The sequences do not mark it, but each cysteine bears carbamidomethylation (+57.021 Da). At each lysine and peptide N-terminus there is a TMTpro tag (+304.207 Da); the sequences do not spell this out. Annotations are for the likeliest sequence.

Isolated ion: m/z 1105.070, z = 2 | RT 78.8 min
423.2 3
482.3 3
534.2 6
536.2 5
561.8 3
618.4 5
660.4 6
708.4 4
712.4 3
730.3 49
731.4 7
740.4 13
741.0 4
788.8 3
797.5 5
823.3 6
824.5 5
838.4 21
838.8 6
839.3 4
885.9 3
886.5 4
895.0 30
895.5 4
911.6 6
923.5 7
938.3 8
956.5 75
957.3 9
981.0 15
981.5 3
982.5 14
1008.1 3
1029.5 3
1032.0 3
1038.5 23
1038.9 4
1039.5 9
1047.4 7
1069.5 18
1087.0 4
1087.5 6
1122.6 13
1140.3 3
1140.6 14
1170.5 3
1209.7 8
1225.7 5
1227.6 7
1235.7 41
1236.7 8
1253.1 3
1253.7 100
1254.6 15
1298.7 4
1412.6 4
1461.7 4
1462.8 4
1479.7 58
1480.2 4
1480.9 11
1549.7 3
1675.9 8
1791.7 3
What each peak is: 534.2 (y_5) | 730.3 (y_7) | 956.5 (y_9) | 1069.5 (y_10) | 1170.5 (y_11) | 1227.6 (y_12) | 1298.7 (y_13) | 1412.6 (y_14) | 1549.7 (y_15) | 1791.7 (y_17) | 660.4 (b_3) | 797.5 (b_4) | 911.6 (b_5) | 982.5 (b_6) | 1140.6 (b_8) | 1253.7 (b_9) | 1479.7 (b_11) | 740.4 (b_11^2+) | 1675.9 (b_13) | 838.4 (b_13^2+) | 895.0 (b_14^2+) | 981.0 (b_16^2+) | 1038.5 (b_17^2+) | 712.4 (y_7-18) | 938.3 (y_9-18) | 1122.6 (b_8-18) | 1235.7 (b_9-18) | 1461.7 (b_11-18) | 1225.7 (a_9) | 731.4 (y_7 iso1) | 957.3 (y_9 iso1) | 1254.6 (b_9 iso1)
Leading candidate: LLEHNAGTLPEPVLGDDD
Confidence in the match: 99%
Mods: only the fixed ones
Chemical formula: C90[13C]7H154N22[15N]2O34
Calculated monoisotopic mass: 2208.1235 Da
Explained intensity: 80%
Cleavages seen: 13 of 17
Order not shown by the fragments: L2-E3, P10-E11, P12-V13, G15-D16

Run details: Material from Streptomyces formicae was analysed. The protein sample was treated with trypsin for digestion. Run on Orbitrap Eclipse, fragmented with CID. Fragments were measured at unit resolution, so match them within 0.5 m/z.